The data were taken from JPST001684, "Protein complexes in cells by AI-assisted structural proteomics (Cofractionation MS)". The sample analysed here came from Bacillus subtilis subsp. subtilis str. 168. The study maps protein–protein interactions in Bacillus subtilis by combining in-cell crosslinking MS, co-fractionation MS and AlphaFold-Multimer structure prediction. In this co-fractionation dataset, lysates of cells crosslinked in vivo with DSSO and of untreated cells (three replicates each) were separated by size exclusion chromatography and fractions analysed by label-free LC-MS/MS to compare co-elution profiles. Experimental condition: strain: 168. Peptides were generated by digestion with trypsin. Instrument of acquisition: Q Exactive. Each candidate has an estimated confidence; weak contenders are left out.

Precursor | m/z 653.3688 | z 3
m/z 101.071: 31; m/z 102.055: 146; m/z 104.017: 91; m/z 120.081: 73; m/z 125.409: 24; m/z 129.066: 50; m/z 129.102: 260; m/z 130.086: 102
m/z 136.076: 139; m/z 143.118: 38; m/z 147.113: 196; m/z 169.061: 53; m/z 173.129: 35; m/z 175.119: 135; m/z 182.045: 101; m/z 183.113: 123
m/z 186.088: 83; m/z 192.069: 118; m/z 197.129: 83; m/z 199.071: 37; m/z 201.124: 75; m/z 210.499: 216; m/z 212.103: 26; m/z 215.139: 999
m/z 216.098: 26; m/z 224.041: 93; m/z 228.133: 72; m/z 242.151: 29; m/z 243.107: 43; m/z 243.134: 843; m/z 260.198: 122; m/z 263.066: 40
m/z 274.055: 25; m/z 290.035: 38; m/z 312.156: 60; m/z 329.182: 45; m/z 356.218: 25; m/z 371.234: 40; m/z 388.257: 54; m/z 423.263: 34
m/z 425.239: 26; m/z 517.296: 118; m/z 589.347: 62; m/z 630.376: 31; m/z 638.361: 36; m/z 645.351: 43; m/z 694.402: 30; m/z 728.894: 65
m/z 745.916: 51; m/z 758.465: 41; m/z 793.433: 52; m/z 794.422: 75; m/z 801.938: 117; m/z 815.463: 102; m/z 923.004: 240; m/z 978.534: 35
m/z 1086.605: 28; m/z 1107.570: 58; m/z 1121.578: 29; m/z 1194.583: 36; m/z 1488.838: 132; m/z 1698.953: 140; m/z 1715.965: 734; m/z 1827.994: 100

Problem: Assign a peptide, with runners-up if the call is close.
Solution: IELNTLGRDTSKLEQIK
ID confidence: 99%
Lower-ranked matches: nothing close

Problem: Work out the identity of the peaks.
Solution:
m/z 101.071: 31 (immonium Q); m/z 102.055: 146 (immonium E); m/z 104.017: 91 (unassigned); m/z 120.081: 73 (unassigned); m/z 125.409: 24 (unassigned); m/z 129.066: 50 (unassigned); m/z 129.102: 260 (y(1)-H2O); m/z 130.086: 102 (y(1)-NH3)
m/z 136.076: 139 (unassigned); m/z 143.118: 38 (unassigned); m/z 147.113: 196 (y(1)); m/z 169.061: 53 (unassigned); m/z 173.129: 35 (unassigned); m/z 175.119: 135 (unassigned); m/z 182.045: 101 (unassigned); m/z 183.113: 123 (unassigned)
m/z 186.088: 83 (unassigned); m/z 192.069: 118 (unassigned); m/z 197.129: 83 (unassigned); m/z 199.071: 37 (unassigned); m/z 201.124: 75 (unassigned); m/z 210.499: 216 (unassigned); m/z 212.103: 26 (unassigned); m/z 215.139: 999 (a(2))
m/z 216.098: 26 (NT internal); m/z 224.041: 93 (unassigned); m/z 228.133: 72 (LN internal); m/z 242.151: 29 (QI internal); m/z 243.107: 43 (unassigned); m/z 243.134: 843 (b(2)); m/z 260.198: 122 (y(2)); m/z 263.066: 40 (unassigned)
m/z 274.055: 25 (unassigned); m/z 290.035: 38 (unassigned); m/z 312.156: 60 (unassigned); m/z 329.182: 45 (LNT internal); m/z 356.218: 25 (b(3)); m/z 371.234: 40 (y(3)-NH3); m/z 388.257: 54 (y(3)); m/z 423.263: 34 (y(7)++)
m/z 425.239: 26 (unassigned); m/z 517.296: 118 (y(4)); m/z 589.347: 62 (unassigned); m/z 630.376: 31 (y(5)); m/z 638.361: 36 (unassigned); m/z 645.351: 43 (unassigned); m/z 694.402: 30 (y(12)++); m/z 728.894: 65 (unassigned)
m/z 745.916: 51 (unassigned); m/z 758.465: 41 (y(6)); m/z 793.433: 52 (y(14)-NH3++); m/z 794.422: 75 (unassigned); m/z 801.938: 117 (y(14)++); m/z 815.463: 102 (unassigned); m/z 923.004: 240 (y(16)++); m/z 978.534: 35 (unassigned)
m/z 1086.605: 28 (unassigned); m/z 1107.570: 58 (unassigned); m/z 1121.578: 29 (unassigned); m/z 1194.583: 36 (unassigned); m/z 1488.838: 132 (y(13)); m/z 1698.953: 140 (y(15)-NH3); m/z 1715.965: 734 (y(15)); m/z 1827.994: 100 (y(16)-NH3)